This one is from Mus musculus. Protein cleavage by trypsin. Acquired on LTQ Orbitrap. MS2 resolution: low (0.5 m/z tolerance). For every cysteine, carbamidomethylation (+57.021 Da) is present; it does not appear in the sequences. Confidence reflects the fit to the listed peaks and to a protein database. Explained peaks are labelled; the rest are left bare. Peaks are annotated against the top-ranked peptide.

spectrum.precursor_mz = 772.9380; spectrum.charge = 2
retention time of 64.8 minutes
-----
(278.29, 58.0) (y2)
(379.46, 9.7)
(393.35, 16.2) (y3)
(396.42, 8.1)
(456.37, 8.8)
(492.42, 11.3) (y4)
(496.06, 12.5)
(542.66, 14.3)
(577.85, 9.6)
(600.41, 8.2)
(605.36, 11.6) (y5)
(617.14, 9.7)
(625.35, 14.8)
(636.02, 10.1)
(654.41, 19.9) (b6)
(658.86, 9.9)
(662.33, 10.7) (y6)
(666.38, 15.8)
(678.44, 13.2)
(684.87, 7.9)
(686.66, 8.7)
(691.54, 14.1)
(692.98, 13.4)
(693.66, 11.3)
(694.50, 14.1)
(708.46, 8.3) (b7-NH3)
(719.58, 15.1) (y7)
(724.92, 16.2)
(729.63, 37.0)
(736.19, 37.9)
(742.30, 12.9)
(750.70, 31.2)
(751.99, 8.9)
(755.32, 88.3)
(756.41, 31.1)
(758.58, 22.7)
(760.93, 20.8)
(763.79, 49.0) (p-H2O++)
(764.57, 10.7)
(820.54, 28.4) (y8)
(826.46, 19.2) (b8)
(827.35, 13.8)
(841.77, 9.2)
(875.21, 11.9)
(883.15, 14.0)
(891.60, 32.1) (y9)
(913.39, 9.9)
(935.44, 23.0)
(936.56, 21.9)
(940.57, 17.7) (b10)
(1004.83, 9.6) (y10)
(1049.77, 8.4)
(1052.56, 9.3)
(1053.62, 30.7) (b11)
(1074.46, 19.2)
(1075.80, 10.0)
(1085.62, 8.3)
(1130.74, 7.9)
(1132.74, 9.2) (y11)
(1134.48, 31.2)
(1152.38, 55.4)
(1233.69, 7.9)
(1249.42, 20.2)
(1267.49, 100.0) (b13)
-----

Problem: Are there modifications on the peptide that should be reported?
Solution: Yes. To be listed: a heavy SILAC label on R15.

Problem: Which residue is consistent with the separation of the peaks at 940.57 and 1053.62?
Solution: A difference of 113.05 is observed; it matches leucine or isoleucine (L/I), residue mass 113.08.

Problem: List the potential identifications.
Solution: LLDAQLATGGIVDPR[Label:13C(6)] [99%]

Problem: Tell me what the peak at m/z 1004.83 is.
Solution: The peak at m/z 1004.83 is the ion y10, which here means the last 10 residues (LATGGIVDPR), charge 1+.

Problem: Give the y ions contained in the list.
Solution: y2, y3, y4, y5, y6, y7, y8, y9, y10 and y11.

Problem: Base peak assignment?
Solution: The peak at m/z 1267.49 is assigned to b13, which represents the first 13 residues (LLDAQLATGGIVD), charge 1+.

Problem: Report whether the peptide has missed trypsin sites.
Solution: No, none.